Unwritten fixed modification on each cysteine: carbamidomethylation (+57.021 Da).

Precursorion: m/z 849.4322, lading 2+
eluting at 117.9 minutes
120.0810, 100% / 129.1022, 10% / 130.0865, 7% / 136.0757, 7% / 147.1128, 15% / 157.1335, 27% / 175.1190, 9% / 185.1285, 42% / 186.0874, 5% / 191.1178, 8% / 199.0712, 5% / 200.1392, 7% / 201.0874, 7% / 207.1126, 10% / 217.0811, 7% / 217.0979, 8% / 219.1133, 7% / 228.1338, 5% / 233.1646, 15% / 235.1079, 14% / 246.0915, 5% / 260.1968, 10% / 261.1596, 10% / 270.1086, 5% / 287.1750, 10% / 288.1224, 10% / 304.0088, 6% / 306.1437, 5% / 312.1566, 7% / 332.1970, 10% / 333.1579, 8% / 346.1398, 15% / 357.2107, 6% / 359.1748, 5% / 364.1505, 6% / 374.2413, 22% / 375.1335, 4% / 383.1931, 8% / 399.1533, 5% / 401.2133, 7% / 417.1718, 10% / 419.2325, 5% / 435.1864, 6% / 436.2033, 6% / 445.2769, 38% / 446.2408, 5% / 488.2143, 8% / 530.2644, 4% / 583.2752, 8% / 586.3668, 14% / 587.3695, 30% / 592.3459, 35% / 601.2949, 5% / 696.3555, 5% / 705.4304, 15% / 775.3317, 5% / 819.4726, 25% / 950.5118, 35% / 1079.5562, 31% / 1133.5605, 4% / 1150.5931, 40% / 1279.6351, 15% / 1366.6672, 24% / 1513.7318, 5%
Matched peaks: 147.1128 y1, 260.1968 y2, 374.2413 y3, 445.2769 y4, 592.3459 y5, 705.4304 y6, 819.4726 y7, 950.5118 y8, 1079.5562 y9, 1150.5931 y10, 1279.6351 y11, 1366.6672 y12, 1513.7318 y13, 185.1285 b2, 332.1970 b3, 419.2325 b4, 129.1022 y1-H2O, 130.0865 y1-NH3, 357.2107 y3-NH3, 1133.5605 y10-NH3, 530.2644 b5-H2O, 601.2949 b6-H2O, 157.1335 a2, 186.0874 int. AN, 191.1178 int. AF-CO, 199.0712 int. SE-H2O, 200.1392 int. NL-CO, 201.0874 int. EA, 207.1126 int. FS-CO, 217.0811 int. SE, 217.0979 int. FS-H2O, 219.1133 int. AF, 228.1338 int. NL, 233.1646 int. LF-CO, 235.1079 int. FS, 246.0915 int. MN, 261.1596 int. LF, 306.1437 int. AFS, 333.1579 int. FAN, 346.1398 int. FSE-H2O, 359.1748 int. MNL, 364.1505 int. FSE, 375.1335 int. EMN, 435.1864 int. AFSE, 446.2408 int. NLFA, 488.2143 int. EMNL, 120.0810 imm F
First choice: LAFSEAEMNLFANIK
Certainty: secure
Formula: C77H120N18O23S
Protein match: Glycolate oxidase (glcD, A0AAI8MPB1)
Protein positions: 431-445
Organism: Helicobacter cinaedi

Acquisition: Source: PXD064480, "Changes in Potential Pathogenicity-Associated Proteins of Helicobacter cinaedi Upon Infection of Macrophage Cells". Organism(s): Helicobacter cinaedi CCUG 18818 = ATCC BAA-847. Proteome of Helicobacter cinaedi strain BAA-847 was profiled under standard culture conditions and after 24 h infection of M1-type macrophages derived from donor blood, to find proteins linked to pathogenicity and foam cell formation. Sample details: strain: ATCC BAA-847. The digestion used trypsin. The instrument was Q Exactive HF.